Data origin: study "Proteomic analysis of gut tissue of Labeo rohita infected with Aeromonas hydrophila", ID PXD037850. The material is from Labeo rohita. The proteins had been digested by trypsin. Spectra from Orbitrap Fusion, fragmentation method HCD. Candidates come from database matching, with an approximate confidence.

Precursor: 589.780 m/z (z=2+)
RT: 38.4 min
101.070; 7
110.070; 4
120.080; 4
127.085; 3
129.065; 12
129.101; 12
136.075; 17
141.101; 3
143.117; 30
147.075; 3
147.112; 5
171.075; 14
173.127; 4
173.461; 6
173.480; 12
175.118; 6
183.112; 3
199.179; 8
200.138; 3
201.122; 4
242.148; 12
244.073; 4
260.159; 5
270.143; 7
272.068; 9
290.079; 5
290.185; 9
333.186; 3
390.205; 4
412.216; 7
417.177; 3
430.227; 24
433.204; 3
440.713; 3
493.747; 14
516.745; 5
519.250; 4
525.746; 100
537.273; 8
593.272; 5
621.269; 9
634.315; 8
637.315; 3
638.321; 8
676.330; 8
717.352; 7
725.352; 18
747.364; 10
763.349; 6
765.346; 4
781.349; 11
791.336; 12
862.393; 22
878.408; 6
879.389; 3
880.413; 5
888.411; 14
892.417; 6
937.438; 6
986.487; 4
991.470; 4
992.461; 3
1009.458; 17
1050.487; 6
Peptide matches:
- GAP(ox)GVM(ox)GFP(ox)GP(ox)K (75%)
Precursor neutral mass: 1177.545 Da
Fragment matches: 147.11 is y1; 260.16 is y2; 430.23 is y4; 634.32 is y6; 781.35 is y7; 880.41 is y8; 440.71 is y8^2+; 937.44 is y9; 1050.49 is y10; 525.75 is y10^2+; 129.07 is b2; 129.10 is y1-18; 242.15 is y2-18; 412.22 is y4-18; 717.35 is y7-64; 986.49 is y10-64; 493.75 is y10-64^2+; 101.07 is a2; 270.14 is int P(ox)GV; 417.18 is int P(ox)GVM(ox); 621.27 is int P(ox)GVM(ox)GF; 120.08 is imm F